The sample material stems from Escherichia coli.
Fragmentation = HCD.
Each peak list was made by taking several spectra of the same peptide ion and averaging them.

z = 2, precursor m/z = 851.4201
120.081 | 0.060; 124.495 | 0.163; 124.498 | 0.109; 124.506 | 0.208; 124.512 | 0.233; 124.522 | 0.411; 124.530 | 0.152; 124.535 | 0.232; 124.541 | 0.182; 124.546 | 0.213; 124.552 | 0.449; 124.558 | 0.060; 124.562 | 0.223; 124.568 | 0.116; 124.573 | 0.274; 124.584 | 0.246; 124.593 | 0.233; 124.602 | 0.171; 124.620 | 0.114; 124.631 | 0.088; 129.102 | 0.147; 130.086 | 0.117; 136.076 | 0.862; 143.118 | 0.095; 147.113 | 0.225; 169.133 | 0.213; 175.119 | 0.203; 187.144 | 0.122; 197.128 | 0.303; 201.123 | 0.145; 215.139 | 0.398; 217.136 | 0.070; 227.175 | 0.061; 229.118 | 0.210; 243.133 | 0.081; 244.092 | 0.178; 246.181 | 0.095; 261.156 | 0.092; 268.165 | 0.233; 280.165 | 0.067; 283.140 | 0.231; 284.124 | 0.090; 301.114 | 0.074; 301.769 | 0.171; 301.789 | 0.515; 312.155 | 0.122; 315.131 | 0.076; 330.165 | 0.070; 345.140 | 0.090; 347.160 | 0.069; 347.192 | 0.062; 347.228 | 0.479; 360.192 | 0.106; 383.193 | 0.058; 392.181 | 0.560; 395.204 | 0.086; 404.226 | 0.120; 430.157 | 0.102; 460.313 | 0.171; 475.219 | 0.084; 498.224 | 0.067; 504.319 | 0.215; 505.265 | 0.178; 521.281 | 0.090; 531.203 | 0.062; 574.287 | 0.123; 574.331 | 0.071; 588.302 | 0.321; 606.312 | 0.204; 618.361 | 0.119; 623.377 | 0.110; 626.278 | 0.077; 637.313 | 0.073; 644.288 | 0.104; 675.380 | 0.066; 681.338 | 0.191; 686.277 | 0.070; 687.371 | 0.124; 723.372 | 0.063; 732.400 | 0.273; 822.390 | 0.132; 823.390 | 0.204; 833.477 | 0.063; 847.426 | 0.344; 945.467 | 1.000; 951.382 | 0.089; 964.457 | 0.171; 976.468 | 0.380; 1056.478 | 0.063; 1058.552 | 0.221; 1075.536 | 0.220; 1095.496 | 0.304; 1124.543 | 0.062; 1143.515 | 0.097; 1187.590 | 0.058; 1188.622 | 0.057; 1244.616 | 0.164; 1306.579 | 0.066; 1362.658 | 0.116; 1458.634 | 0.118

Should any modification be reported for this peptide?
No, none.

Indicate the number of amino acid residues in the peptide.
A total of 15 residues.

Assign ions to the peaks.
147.113: y1 +K
504.319: y4 +PFI
618.361: y5 +N
945.467: y8 +PDD
1058.552: y9 +I
1187.590: y10 +E
1244.616: y11 +G
215.139: b2 +LT
330.165: b3 +D
644.288: b6 +QGE
129.102: y1-H2O
130.086: y1-NH3
197.128: b2-H2O
312.155: b3-H2O
498.224: b5-NH3
626.278: b6-H2O
187.144: a2
120.081: imm(F)

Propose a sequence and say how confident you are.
{"LTDQGEIPDDNPFIK": "99%"}

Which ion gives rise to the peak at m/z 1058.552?
What appears at m/z 1058.552 is y9, namely the last 9 residues (IPDDNPFIK), charge 1+.